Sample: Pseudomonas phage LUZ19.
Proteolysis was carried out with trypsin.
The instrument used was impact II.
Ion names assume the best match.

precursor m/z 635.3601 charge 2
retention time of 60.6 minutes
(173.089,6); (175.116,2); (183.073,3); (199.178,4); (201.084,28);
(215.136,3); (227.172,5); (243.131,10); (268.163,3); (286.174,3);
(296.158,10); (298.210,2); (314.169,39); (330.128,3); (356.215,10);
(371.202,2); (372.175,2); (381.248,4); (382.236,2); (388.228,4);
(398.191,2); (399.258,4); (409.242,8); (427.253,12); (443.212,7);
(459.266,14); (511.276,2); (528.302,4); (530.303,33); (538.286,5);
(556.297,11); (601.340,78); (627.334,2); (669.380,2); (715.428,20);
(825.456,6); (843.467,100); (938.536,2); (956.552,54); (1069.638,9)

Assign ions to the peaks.
175.12 is y1 | 388.23 is y3 | 459.27 is y4 | 530.30 is y5 | 601.34 is y6 | 843.47 is y8 | 956.55 is y9 | 1069.64 is y10 | 201.08 is b2 | 314.17 is b3 | 427.25 is b4 | 556.30 is b5 | 669.38 is b6 | 371.20 is y3-17 | 825.46 is y8-18 | 938.54 is y9-18 | 183.07 is b2-18 | 296.16 is b3-18 | 409.24 is b4-18 | 538.29 is b5-18 | 173.09 is a2 | 286.17 is a3 | 399.26 is a4 | 528.30 is a5 | 298.21 is ALL internal | 356.22 is LLE internal

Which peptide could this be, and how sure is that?
EALLEIAAANVR (secure)

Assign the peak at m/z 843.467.
m/z 843.467, ion y8, the last 8 residues (EIAAANVR), charge 1+.

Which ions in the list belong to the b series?
b2, b3, b4, b5 and b6.

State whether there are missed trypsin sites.
The peptide contains none.

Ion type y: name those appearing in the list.
y1, y3, y4, y5, y6, y8, y9 and y10.